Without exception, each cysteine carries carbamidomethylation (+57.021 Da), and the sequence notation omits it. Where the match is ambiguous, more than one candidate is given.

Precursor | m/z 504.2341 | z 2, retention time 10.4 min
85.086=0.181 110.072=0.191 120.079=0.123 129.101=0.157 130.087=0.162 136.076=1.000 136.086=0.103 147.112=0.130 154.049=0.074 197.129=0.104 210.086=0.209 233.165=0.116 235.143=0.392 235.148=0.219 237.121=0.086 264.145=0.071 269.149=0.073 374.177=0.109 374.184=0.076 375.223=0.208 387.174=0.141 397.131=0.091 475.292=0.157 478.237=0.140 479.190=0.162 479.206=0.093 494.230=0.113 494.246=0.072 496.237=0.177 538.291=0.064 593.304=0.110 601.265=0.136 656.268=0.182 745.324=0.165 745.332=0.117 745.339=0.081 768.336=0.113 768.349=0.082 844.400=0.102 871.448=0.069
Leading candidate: YVGGQEHFA
Probability correct: 65%
Runners-up: none in contention
Precursor neutral mass: 1006.454 Da
Fragment annotation:
85.086=0.181 [n/a] 110.072=0.191 [imm H] 120.079=0.123 [imm F] 129.101=0.157 [n/a] 130.087=0.162 [n/a] 136.076=1.000 [imm Y] 136.086=0.103 [n/a] 147.112=0.130 [n/a] 154.049=0.074 [n/a] 197.129=0.104 [n/a] 210.086=0.209 [n/a] 233.165=0.116 [n/a] 235.143=0.392 [a2] 235.148=0.219 [n/a] 237.121=0.086 [y2] 264.145=0.071 [n/a] 269.149=0.073 [n/a] 374.177=0.109 [n/a] 374.184=0.076 [y3] 375.223=0.208 [n/a] 387.174=0.141 [n/a] 397.131=0.091 [n/a] 475.292=0.157 [n/a] 478.237=0.140 [n/a] 479.190=0.162 [n/a] 479.206=0.093 [n/a] 494.230=0.113 [n/a] 494.246=0.072 [n/a] 496.237=0.177 [n/a] 538.291=0.064 [n/a] 593.304=0.110 [n/a] 601.265=0.136 [n/a] 656.268=0.182 [n/a] 745.324=0.165 [y7] 745.332=0.117 [n/a] 745.339=0.081 [n/a] 768.336=0.113 [n/a] 768.349=0.082 [n/a] 844.400=0.102 [y8] 871.448=0.069 [n/a]

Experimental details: The sample originates from Homo sapiens. Serum from liver transplant recipients with normal or impaired kidney function after transplantation, plus one patient whose kidney function recovered, was profiled by untargeted metabolomics and proteomics at 2 and 5 weeks post-transplant. The runs deposited here are repeated iterative MS/MS acquisitions of a pooled, albumin and immunoglobulin depleted serum digest used for peptide identification. The sample: run type: pooled QC; method: iterative MS/MS, 8 µl injection, HSA/immunoglobulin depleted. Enzyme used for proteolysis: trypsin. Fragmented by CID.